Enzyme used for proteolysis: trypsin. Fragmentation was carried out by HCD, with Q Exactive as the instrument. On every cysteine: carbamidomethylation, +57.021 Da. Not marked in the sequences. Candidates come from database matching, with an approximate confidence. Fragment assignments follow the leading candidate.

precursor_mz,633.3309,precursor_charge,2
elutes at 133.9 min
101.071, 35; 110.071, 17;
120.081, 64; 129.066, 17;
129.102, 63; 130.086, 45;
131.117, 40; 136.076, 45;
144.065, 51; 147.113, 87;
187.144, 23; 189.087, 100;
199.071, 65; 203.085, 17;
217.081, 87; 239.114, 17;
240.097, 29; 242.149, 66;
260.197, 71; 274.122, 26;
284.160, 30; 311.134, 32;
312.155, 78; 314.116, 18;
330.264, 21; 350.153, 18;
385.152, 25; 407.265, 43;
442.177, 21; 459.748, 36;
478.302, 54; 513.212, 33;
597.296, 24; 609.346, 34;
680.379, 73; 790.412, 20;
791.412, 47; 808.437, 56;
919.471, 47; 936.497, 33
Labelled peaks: 147.11 (y1), 260.20 (y2), 407.27 (y3), 478.30 (y4), 609.35 (y5), 680.38 (y6), 808.44 (y7), 936.50 (y8), 217.08 (b2), 129.10 (y1-H2O), 130.09 (y1-NH3), 791.41 (y7-NH3), 919.47 (y8-NH3), 199.07 (b2-H2O), 312.16 (b3-H2O), 189.09 (a2), 203.09 (internal AM), 242.15 (internal LQ), 274.12 (internal AMA), 350.15 (internal MAF), 101.07 (imm Q), 120.08 (imm F)
Candidate sequences: {"DTLQQAMAFLK": "99%"}
PTMs: none; Molecular formula: C56H92N14O17S; Monoisotopic mass: 1264.6486 Da; Mass error: -1.0 ppm; Intensity explained: 71%; Cleavages seen: 9 of 10; Neutral mass: 1264.647 Da